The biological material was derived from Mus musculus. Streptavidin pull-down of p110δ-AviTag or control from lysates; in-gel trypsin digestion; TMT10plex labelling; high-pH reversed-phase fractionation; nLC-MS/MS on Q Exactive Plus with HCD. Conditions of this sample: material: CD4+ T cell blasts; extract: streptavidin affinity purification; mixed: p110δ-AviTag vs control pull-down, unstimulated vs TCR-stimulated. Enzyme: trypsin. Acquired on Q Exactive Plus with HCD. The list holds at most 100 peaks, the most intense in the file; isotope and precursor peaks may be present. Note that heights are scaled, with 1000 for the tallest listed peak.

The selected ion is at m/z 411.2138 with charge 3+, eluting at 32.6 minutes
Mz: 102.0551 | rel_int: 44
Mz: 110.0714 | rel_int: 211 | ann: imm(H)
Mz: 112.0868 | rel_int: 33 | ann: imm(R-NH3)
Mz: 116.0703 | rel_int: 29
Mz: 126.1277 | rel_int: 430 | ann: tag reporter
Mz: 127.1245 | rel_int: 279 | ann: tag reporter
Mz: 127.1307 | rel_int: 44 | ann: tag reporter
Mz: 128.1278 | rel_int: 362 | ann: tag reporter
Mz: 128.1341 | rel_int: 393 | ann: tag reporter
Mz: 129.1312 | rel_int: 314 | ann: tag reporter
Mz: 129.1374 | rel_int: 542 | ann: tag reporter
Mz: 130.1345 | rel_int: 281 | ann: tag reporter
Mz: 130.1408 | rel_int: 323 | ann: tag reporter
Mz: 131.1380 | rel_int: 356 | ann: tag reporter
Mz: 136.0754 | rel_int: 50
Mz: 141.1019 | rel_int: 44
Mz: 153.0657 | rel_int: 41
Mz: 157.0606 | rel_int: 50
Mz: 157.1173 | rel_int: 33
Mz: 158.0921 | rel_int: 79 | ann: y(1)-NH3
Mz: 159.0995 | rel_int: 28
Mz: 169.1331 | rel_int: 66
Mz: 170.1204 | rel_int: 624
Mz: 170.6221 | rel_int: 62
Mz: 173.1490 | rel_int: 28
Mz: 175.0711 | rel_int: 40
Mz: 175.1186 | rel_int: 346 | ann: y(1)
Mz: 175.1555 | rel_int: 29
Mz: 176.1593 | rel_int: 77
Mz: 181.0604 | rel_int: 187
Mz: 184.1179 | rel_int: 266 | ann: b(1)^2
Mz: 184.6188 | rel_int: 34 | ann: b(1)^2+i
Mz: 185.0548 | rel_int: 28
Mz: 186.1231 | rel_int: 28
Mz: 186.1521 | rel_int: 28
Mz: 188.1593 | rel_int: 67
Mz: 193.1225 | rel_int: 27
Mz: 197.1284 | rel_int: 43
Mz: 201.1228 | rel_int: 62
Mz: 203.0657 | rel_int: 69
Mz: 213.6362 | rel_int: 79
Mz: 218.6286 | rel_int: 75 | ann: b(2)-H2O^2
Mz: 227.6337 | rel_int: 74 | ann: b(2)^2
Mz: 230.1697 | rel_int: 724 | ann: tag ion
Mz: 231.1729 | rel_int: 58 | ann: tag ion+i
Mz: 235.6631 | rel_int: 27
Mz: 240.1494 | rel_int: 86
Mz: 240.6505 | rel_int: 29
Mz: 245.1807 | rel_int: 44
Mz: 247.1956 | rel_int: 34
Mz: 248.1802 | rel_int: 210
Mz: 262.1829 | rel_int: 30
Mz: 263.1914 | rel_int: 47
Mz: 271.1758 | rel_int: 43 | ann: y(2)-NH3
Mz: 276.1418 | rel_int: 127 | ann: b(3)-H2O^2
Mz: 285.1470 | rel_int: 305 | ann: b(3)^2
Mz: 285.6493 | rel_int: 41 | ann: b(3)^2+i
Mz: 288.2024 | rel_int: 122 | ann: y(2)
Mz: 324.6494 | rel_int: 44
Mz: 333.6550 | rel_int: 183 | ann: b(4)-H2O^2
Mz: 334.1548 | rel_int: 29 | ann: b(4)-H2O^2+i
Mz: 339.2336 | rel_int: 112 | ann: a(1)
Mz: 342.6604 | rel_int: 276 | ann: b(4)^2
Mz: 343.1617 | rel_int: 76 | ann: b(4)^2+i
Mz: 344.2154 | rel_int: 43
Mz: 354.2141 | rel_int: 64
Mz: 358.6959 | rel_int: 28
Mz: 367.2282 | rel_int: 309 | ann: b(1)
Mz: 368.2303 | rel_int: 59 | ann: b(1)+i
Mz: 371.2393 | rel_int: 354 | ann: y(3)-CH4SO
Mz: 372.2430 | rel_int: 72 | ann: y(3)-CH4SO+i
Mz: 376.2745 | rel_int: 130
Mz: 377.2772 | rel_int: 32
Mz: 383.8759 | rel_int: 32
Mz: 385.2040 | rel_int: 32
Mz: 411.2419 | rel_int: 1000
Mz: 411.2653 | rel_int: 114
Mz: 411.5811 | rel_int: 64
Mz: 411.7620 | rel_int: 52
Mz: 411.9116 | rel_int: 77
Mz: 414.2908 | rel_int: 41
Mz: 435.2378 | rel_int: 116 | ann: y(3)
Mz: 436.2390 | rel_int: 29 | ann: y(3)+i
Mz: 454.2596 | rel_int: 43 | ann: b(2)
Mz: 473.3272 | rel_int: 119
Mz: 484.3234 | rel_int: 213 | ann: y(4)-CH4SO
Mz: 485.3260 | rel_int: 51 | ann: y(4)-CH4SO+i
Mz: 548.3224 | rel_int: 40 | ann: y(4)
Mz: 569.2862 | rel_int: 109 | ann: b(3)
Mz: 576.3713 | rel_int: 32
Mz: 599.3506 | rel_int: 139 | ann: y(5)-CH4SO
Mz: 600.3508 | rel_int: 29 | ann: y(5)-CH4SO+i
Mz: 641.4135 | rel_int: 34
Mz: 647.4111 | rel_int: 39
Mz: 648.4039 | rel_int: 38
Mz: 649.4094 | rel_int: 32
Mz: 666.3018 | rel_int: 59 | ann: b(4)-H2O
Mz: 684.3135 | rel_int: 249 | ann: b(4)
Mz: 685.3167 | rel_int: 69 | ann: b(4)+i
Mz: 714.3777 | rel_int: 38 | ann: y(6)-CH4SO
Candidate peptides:
  (+229.16)-HSDN(+0.98)IM(+15.99)IR - very strong
Modifications: a TMT 6/10/11-plex tag on the N-terminus, deamidation on N4 and oxidation on M6 | Calculated mass: 1230.6230 Da | Mass error: -2.7 ppm | Explained intensity: 66%